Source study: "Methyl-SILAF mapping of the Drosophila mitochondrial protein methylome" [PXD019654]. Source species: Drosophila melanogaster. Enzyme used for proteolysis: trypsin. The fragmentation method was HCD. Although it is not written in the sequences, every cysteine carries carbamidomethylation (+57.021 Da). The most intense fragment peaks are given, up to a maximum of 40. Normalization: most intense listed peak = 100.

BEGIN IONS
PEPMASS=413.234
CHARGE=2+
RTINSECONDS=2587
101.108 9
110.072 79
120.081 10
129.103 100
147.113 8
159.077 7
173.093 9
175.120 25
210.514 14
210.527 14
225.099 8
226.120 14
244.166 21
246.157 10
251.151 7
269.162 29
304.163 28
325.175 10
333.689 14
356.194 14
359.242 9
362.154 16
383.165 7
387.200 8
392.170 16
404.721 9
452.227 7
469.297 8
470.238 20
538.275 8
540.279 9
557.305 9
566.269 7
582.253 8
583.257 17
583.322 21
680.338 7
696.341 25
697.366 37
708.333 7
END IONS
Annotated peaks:
y2	269.162
y3	356.194
y4	470.238
y5	583.322
y6	697.366
b5	557.305
y2-H2O	251.151
y4-H2O	452.227
y6-NH3	680.338
b2-NH3	226.120
b5-NH3	540.279
a1	101.108
p-NH3++	404.721
imm(H)	110.072
Call: KNINSHL
ID confidence: secure
Other possibilities: none found
Bond coverage: 5 of 6
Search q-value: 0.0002
Neutral mass: 824.453 Da